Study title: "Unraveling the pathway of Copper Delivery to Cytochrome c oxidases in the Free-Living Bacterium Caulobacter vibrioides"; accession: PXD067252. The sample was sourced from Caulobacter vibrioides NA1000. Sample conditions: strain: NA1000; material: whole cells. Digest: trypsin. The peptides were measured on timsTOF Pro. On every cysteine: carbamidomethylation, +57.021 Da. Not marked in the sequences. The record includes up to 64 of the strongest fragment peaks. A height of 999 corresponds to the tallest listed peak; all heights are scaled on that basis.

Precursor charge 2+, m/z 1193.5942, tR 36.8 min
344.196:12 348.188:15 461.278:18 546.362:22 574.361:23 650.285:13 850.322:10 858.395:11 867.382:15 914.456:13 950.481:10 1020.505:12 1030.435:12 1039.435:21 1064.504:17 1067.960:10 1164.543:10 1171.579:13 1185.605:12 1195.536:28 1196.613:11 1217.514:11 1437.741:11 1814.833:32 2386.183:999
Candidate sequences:
1. FTVLLPGQTEHVDVTCTGGQAR 60%
2. something else 40%
Peaks accounted for:
* 461.28 = b4
* 546.36 = a5
* 574.36 = b5
* 858.40 = y16++
* 1437.74 = b13
* 2386.18 = prec